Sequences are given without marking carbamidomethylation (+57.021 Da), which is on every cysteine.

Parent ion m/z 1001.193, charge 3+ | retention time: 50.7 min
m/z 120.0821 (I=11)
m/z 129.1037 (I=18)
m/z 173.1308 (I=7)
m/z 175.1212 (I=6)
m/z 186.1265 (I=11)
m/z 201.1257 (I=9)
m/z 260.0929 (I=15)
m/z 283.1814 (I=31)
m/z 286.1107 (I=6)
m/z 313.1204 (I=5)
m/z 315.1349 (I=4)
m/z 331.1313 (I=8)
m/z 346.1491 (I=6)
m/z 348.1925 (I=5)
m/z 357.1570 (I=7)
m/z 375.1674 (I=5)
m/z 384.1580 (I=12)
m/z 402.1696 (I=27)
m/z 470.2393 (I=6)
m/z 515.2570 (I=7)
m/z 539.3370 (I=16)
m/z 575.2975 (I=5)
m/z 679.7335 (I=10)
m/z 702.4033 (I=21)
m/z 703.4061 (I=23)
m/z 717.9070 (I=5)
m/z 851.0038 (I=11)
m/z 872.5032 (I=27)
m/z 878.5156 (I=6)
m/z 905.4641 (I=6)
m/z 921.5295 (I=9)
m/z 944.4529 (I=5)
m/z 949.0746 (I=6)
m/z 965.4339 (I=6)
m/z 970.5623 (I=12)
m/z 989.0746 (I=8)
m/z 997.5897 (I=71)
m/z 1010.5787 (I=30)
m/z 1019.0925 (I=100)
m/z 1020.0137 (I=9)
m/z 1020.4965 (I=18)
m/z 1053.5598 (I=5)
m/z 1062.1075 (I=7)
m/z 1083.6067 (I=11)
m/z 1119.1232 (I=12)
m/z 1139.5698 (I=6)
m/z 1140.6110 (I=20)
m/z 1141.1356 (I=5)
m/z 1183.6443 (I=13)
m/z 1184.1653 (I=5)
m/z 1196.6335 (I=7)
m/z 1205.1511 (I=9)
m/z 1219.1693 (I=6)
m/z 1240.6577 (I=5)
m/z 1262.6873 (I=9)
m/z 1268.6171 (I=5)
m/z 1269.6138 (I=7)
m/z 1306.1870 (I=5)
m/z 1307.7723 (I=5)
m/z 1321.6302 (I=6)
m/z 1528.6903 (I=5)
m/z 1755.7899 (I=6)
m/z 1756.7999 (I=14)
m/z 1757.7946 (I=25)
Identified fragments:
175.1212: y1 +R
921.5295: y8
717.9070: y12^2+
872.5032: y15^2+ +PLV
970.5623: y17^2+ +PV
1019.0925: y18^2+ +P
1083.6067: y19^2+ +E
1140.6110: y20^2+ +N
1205.1511: y21^2+ +E
1240.6577: y22^2+ +A
201.1257: b2 +SL
348.1925: b3 +F
965.4339: b9
1010.5787: y18-NH3^2+
1196.6335: y21-NH3^2+
575.2975: b6-H2O
173.1308: a2
315.1349: int(AEN)
120.0821: F immonium
Peptide: SLFSSAENEPPVPLVGNWRPPQPVK(carb)GR
Estimated probability: 25%
Observed mass: 3000.557 Da

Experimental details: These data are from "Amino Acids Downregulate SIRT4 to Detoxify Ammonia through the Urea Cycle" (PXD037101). Species of origin: Mus musculus. Sample details: material: liver; extract: carbamyl-lysine peptide immunoenrichment. Protein cleavage by trypsin. The instrument in this experiment was Orbitrap Fusion Lumos; ions were fragmented by HCD.